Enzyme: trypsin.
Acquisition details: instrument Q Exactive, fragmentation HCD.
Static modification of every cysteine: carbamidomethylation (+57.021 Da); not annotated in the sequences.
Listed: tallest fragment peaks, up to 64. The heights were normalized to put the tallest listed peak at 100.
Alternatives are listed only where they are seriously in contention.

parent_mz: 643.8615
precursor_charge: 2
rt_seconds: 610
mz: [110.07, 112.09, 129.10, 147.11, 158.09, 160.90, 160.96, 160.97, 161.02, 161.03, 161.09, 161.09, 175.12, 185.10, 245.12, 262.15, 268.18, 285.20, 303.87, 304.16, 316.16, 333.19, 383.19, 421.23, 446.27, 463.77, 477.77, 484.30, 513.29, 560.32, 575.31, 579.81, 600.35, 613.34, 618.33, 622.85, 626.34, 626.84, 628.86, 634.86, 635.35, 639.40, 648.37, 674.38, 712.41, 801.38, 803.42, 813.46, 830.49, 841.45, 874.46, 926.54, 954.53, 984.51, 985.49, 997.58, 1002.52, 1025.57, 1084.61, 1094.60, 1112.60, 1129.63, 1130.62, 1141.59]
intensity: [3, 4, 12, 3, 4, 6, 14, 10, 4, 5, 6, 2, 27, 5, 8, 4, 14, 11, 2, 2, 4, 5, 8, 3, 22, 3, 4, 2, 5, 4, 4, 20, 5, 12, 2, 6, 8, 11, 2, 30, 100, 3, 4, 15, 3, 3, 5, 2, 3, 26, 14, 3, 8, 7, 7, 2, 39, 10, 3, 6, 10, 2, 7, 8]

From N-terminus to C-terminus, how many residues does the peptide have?
11 amino acid residues.

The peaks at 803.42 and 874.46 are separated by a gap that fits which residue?
The two peaks differ by 71.04; this matches alanine (A), residue mass 71.04.

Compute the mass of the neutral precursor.
Neutral mass: 1285.708 Da; formula: (m/z − 1.00728) × 2.

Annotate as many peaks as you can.
175.12 y(1) +R | 262.15 y(2) +S | 333.19 y(3) +A | 446.27 y(4) +L | 575.31 y(5) +E | 674.38 y(6) +V | 803.42 y(7) +E | 874.46 y(8) +A | 1002.52 y(9) +Q | 579.81 y(10)^2 +R | 285.20 b(2) +KR | 484.30 b(4) +QA | 613.34 b(5) +E | 712.41 b(6) +V | 841.45 b(7) +E | 421.23 b(7)^2 | 954.53 b(8) +L | 477.77 b(8)^2 | 1025.57 b(9) +A | 513.29 b(9)^2 | 1112.60 b(10) +S | 158.09 y(1)-NH3 | 245.12 y(2)-NH3 | 316.16 y(3)-NH3 | 984.51 y(9)-H2O | 985.49 y(9)-NH3 | 1141.59 y(10)-NH3 | 268.18 b(2)-NH3 | 1094.60 b(10)-H2O | 813.46 a(7) | 926.54 a(8) | 997.58 a(9) | 1084.61 a(10) | 634.86 precursor-H2O^2 | 635.35 precursor-NH3^2 | 112.09 imm. R-NH3

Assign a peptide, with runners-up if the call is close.
  KRQAEVELASR (confident, 99%)

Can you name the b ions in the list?
b2, b4, b5, b6, b7, b8, b9 and b10.

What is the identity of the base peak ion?
The signal at m/z 635.35 is annotated precursor-NH3^2: the whole peptide after loss of ammonia.

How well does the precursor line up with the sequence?
m/z calculated: 643.8624. Resulting error: -1.4 ppm.

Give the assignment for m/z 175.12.
You are looking at y(1) at m/z 175.12, which corresponds to the last residue (R), charge 1+.